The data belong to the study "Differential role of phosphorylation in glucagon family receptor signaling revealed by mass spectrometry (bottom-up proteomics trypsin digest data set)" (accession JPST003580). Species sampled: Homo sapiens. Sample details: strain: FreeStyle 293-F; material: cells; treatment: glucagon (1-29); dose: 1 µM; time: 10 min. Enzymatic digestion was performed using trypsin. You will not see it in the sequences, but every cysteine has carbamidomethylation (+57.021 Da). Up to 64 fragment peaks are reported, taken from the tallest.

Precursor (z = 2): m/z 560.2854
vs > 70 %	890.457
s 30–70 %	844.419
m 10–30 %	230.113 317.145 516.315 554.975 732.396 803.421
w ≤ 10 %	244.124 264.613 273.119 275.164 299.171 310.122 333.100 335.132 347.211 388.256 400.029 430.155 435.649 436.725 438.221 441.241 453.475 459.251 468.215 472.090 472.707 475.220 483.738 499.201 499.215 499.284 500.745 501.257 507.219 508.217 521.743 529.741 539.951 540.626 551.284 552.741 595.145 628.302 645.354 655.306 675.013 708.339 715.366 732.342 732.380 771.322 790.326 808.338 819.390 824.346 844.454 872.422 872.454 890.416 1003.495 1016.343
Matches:
  TQSASEQGLAK 0.99
Chemical formula: C45H78N14O19 | Error: -0.5 ppm | Share of listed intensity explained: 47% | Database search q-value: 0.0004 | Taxon: Homo sapiens | Precursor neutral mass: 1118.556 Da | Termini: one end was not made by the enzyme
Assignments:
230.113,b2
299.171,internal QGL
317.145,b3
388.256,y4
436.725,y9-H2O 2+
475.220,b5
499.284,y5-NH3
516.315,y5
551.284,prec-H2O 2+
645.354,y6
715.366,y7-NH3
732.396,y7
771.322,b8-H2O
803.421,y8
872.454,y9-H2O
890.457,y9